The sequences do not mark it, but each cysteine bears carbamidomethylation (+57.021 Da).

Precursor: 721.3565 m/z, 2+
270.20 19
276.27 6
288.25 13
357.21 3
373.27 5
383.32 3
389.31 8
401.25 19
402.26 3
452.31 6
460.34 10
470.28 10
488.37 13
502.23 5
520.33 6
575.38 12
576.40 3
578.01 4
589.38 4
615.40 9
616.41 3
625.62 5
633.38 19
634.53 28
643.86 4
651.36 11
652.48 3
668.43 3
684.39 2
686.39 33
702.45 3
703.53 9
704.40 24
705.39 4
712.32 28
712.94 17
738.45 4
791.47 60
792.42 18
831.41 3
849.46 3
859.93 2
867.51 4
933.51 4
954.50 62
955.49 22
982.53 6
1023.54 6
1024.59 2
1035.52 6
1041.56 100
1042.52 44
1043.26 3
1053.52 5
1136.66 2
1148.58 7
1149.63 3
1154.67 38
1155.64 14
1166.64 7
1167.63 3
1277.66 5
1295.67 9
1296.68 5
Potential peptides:
  SSILSYSEDALEK	almost certain, 99%
Modified residues: none
Elemental formula: C62H100N14O25
Monoisotopic mass: 1440.6984 Da
Error: +0.0 ppm
Matched intensity: 88%
Backbone bonds with an ion: 11 of 12
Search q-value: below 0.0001
From protein: Histidinol dehydrogenase (hisD, A0AAC9QSJ8)
Protein's organism: Eubacterium limosum
Observed mass: 1440.698 Da
Order not fixed by the main ion series: none
Annotated peaks: 1041.56 [y9] | 954.50 [y8] | 791.47 [y7] | 1042.52 [y9 13C] | 1154.67 [y10] | 686.39 [y6-H2O] | 712.32 [precursor-H2O++] | 634.53 [y11++] | 704.40 [y6] | 955.49 [y8 13C] | 401.25 [b4] | 633.38 [b6-H2O] | 270.20 [b3-H2O] | 792.42 [y7 13C] | 1155.64 [y10 13C] | 288.25 [b3] | 488.37 [b5] | 575.38 [y5] | 651.36 [b6] | 470.28 [b5-H2O] | 460.34 [y4] | 1295.67 [b12] | 389.31 [y3] | 1148.58 [b11-H2O] | 1166.64 [b11] | 276.27 [y2] | 1023.54 [y9-H2O] | 1035.52 [b10-H2O] | 982.53 [b9] | 1277.66 [b12-H2O] | 373.27 [a4] | 1296.68 [b12 13C] | 1053.52 [b10] | 705.39 [y6 13C] | 578.01 [y10++] | 867.51 [b8] | 738.45 [b7] | 383.32 [b4-H2O] | 652.48 [b6 13C] | 849.46 [b8-H2O] | 402.26 [b4 13C] | 1149.63 [b11-H2O 13C] | 576.40 [y5 13C] | 1167.63 [b11 13C] | 1136.66 [y10-H2O]

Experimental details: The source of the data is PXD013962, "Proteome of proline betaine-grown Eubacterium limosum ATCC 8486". The sample derives from Eubacterium limosum. Proteins were cut into peptides with trypsin. Instrument | Orbitrap Fusion. Expect fragment mass errors of up to 0.5 m/z.